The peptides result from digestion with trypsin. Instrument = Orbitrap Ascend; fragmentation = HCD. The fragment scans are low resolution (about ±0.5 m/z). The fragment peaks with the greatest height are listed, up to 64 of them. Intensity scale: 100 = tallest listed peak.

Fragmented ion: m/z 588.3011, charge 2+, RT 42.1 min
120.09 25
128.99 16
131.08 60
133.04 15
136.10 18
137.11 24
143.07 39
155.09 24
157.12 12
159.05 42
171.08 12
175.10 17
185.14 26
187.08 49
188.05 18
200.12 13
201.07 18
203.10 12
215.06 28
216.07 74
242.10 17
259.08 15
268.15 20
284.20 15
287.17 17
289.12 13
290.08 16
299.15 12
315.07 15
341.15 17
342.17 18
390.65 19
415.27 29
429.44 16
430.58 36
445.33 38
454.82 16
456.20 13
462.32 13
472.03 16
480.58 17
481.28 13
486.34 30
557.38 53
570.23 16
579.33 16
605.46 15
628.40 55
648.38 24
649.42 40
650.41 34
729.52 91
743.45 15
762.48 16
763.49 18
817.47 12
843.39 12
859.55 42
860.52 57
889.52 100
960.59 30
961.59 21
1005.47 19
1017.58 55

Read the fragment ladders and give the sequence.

Since the precursor at m/z 588.3011 has charge 2+, its neutral mass is 1174.588 Da.

Stepping through the y ions from the C-terminus, beginning from water plus a proton (19.018):
y ion 155.09: +136.07 = an unresolved gap
y ion 268.15: +113.06 = L/I
y ion 415.27: +147.12 = F
y ion 486.34: +71.07 = A
y ion 557.38: +71.04 = A
y ion 628.40: +71.02 = A
y ion 729.52: +101.12 = T
y ion 889.52: +160.00 = C(+57.02)
y ion 960.59: +71.07 = A
y ion 1017.58: +56.99 = G
MH+ - last y ion: 158.01 = a gap, perhaps A + S, or G + T

b-ion ladder, read starting at the N-terminus, from a single proton (1.007):
b2 159.05: +158.04 = a gap, perhaps A + S, or G + T
b3 216.07: +57.02 = G
b4 287.17: +71.10 = A

That gives (158.04 Da)GAC(+57.02)TAAAFL(136.07 Da); these steps do not settle the rest. Read L as L or I.

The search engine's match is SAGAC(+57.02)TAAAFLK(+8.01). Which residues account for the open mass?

SA weighs 158.069, for the gap of 158.04.
K(+8.01) weighs 136.109, for the gap of 136.07.
Its calculated mass is 1174.590 Da, and the precursor gives 1174.588.

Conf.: 99%
Fragment ions:
immonium F 120.09
a2 131.08
y1-H2O 137.11
y1 155.09
b2 159.05
b3 216.07
a4 259.08
y2 268.15
b4 287.17
y3 415.27
y8^2 445.33
y4 486.34
y5 557.38
precursor-H2O^2 579.33
y6 628.40
y7 729.52
y8 889.52
y9 960.59
y9 isotope 961.59
y10 1017.58